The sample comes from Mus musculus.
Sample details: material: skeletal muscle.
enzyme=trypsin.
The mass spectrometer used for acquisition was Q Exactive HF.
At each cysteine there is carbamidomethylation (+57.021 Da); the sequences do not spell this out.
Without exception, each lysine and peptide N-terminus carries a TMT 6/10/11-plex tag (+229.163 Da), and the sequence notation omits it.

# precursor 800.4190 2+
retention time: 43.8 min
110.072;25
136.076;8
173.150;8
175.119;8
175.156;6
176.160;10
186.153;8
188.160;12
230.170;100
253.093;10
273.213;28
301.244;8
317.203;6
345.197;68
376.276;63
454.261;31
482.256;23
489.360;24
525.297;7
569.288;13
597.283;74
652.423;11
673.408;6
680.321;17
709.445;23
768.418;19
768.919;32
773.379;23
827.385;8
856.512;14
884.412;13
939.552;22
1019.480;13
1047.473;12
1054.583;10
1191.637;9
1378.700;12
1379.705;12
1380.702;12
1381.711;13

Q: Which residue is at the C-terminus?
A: Lysine (K).

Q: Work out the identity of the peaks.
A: 376.276 is y1 +K, 489.360 is y2 +I, 652.423 is y3 +Y, 709.445 is y4 +G, 856.512 is y5 +F, 345.197 is b1 +D, 482.256 is b2 +H, 597.283 is b3 +D, 939.552 is y6-CH4SO, 1054.583 is y7-CH4SO, 1191.637 is y8-CH4SO, 680.321 is b4-CH4SO, 827.385 is b5-CH4SO, 884.412 is b6-CH4SO, 1047.473 is b7-CH4SO, 317.203 is a1, 454.261 is a2, 569.288 is a3, 768.418 is precursor-CH4SO++, 253.093 is HD internal, 110.072 is immonium H, 136.076 is immonium Y, 230.170 is tag ion, 768.919 is precursor-CH4SO++ iso1

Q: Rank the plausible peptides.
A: DHDM[Oxidation]FGYIK (99%)

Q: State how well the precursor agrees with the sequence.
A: The m/z should be 800.4157 in theory, so the error is +4.1 ppm.

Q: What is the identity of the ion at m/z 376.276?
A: m/z 376.276 represents y1, namely the last residue (K), charge 1+.

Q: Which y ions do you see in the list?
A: y1, y2, y3, y4 and y5.

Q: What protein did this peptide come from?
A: NADH dehydrogenase [ubiquinone] 1 subunit C2 (Ndufc2, Q9CQ54), residues 87 to 95.